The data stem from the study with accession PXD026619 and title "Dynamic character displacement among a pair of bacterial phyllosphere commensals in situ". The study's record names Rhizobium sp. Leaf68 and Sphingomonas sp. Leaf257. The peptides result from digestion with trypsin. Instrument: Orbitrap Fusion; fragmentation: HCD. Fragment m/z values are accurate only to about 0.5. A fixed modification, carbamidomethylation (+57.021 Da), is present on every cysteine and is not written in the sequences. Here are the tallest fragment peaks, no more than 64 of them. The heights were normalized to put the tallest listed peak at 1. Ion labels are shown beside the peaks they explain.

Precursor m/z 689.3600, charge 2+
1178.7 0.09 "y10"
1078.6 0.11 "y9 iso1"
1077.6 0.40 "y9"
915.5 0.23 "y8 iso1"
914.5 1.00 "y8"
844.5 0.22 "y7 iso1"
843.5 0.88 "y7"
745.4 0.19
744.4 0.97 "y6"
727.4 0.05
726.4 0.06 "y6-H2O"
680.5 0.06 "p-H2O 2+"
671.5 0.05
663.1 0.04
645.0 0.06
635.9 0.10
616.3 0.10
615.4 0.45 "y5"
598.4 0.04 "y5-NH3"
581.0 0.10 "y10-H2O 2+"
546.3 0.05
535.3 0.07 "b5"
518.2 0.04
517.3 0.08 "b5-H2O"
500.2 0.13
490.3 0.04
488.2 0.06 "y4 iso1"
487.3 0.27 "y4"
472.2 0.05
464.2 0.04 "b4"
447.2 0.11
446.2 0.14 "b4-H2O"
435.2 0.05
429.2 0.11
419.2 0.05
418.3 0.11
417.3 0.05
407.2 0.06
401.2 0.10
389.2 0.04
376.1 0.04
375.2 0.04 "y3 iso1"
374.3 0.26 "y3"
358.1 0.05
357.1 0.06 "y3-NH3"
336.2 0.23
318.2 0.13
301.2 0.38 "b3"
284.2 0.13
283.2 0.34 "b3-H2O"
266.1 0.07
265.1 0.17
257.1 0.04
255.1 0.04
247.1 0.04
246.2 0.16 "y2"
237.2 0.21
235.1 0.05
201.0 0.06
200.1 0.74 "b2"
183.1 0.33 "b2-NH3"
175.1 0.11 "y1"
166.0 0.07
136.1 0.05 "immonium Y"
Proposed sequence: AQTYAVEQIQAR
How sure: confident, 99%
Other contenders: nothing close
PTMs: none | Formula: C59H96N18O20 | Calculated monoisotopic mass: 1376.7048 Da | Mass error: +0.4 ppm | Share of listed intensity explained: 73% | Precursor neutral mass: 1376.705 Da